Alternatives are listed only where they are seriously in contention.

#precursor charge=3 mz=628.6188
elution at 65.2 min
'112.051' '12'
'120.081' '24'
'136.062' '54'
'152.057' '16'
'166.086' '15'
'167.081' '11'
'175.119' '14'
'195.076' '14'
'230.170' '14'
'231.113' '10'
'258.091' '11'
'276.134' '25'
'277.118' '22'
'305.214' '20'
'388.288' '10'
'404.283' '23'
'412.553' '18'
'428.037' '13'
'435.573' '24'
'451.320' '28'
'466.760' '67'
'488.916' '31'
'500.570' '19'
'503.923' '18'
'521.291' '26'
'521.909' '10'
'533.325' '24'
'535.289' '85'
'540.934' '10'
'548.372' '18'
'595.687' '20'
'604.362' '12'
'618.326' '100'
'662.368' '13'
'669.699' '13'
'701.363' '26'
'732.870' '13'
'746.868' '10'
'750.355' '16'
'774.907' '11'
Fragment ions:
- y1, 166.086
- b1, 404.283
- b2, 533.325
- b3, 662.368
- b6++, 466.760
- b7++, 535.289
- y2-H2O, 276.134
- y2-NH3, 277.118
- b9-H3PO4++, 618.326
- b11-H3PO4++, 746.868
- PC(cam) internal, 258.091
- imm F, 120.081
- intact tag, 305.214
Top candidate: (tmtpro)-VEEGGRHPS(ph)PC(cam)QF (confidence 0.99)
Mods: a TMTpro tag on the N-terminus, phosphorylation on S9 and carbamidomethylation on C11; Calculated mass: 1882.8358 Da; Precursor error: -0.6 ppm; Explained intensity: 48%; Protein: Histone-lysine N-methyltransferase 2D (Kmt2d, Q6PDK2); Species: Mus musculus; Neutral mass: 1882.835 Da; Specificity: one end was not made by the enzyme; Stretches of unproven order: G4-R6, P8-Q12

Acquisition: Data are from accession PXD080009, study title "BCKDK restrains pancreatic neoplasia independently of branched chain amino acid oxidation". The sample was taken from Mus musculus. Recorded for this sample: material: pancreas tissue; extract: phosphopeptide enrichment (Fe-NTA). The proteins were cleaved with trypsin. Acquired on Orbitrap Fusion Lumos with HCD.